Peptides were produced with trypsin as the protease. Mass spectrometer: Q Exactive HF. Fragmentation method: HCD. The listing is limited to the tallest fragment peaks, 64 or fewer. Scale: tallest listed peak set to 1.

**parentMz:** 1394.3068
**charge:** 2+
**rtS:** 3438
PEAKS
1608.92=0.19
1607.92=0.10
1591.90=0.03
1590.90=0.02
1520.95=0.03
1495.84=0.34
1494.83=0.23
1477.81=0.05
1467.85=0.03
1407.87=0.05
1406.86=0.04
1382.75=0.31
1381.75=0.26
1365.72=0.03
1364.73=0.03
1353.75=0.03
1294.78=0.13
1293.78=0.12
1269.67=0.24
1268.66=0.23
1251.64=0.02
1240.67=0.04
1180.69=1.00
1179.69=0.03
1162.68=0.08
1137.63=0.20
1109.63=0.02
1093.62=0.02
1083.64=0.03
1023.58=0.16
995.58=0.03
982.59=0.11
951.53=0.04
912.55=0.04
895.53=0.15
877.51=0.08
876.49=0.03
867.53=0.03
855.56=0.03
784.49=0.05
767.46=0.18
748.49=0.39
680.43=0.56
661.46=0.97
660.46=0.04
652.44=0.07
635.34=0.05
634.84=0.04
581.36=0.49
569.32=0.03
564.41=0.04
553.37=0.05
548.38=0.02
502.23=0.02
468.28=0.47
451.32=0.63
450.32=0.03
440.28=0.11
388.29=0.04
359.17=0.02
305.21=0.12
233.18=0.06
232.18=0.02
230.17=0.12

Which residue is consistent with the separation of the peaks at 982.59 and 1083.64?
Subtraction gives 101.05, which matches the residue mass of threonine (T) (101.05).

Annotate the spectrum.
y1 +K(tmtpro) 451.32; y2 +L 564.41; y3 +P 661.46; y4 +S 748.49; y6 +SF 982.59; y7 +T 1083.64; y8 +P 1180.69; y9 +I 1293.78; y10 +L 1406.86; b1 +(tmtpro)-Y 468.28; b2 +L 581.36; b3 +V 680.43; b4 +S 767.46; b5 +Q 895.53; b6 +Q 1023.58; b7 +N 1137.63; b8 +M 1268.66; b9 +L 1381.75; b10 +L 1494.83; b11 +I 1607.92; y8-H2O 1162.68; b5-H2O 877.51; b8-NH3 1251.64; b9-NH3 1364.73; b10-NH3 1477.81; b11-NH3 1590.90; a1 440.28; a2 553.37; a3 652.44; a5 867.53; a6 995.58; a7 1109.63; a8 1240.67; a9 1353.75; int NML 359.17; intact tag 305.21; b8 M+1 1269.67; y9 M+1 1294.78; b9 M+1 1382.75; y10 M+1 1407.87; b10 M+1 1495.84; b11-NH3 M+1 1591.90; b11 M+1 1608.92

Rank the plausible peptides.
1. (tmtpro)-YLVSQQNMLLIPTSFSPLK(tmtpro)	0.99

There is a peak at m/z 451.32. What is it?
m/z 451.32: y1, the last residue (K), charge 1+.

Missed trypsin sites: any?
No, none.

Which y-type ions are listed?
y1, y2, y3, y4, y6, y7, y8, y9 and y10.